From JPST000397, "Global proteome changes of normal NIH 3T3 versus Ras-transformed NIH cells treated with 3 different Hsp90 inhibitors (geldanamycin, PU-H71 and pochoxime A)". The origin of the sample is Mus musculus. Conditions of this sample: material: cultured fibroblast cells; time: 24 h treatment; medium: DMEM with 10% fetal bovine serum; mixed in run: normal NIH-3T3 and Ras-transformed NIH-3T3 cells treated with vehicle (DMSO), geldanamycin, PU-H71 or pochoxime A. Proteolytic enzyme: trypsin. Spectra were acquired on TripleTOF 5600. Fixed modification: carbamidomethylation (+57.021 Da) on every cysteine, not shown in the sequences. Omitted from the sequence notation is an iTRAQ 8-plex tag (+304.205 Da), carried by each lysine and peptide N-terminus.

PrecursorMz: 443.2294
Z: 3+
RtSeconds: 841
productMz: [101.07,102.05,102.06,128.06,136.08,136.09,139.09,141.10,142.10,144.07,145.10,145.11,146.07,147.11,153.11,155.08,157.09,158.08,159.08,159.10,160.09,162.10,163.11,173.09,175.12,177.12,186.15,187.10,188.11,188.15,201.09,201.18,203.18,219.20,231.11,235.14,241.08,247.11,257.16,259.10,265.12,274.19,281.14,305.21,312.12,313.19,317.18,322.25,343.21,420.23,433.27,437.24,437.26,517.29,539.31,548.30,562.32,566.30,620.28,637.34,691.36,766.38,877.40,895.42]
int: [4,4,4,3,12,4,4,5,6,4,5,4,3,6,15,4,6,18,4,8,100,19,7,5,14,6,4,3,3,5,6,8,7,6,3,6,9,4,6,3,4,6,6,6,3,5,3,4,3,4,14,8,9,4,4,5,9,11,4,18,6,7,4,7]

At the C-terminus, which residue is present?
Arginine, R.

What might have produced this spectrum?
QEEAEYVR
Confidence: 99%

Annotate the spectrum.
175.12 y1, 274.19 y2, 437.24 y3, 566.30 y4, 637.34 y5, 766.38 y6, 895.42 y7, 433.27 b1, 562.32 b2, 691.36 b3, 257.16 y2-NH3, 420.23 y3-NH3, 877.40 y7-H2O, 136.08 imm Y

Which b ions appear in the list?
b1, b2 and b3.

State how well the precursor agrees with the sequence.
From the calculated m/z, 443.2314, an error of -4.4 ppm follows.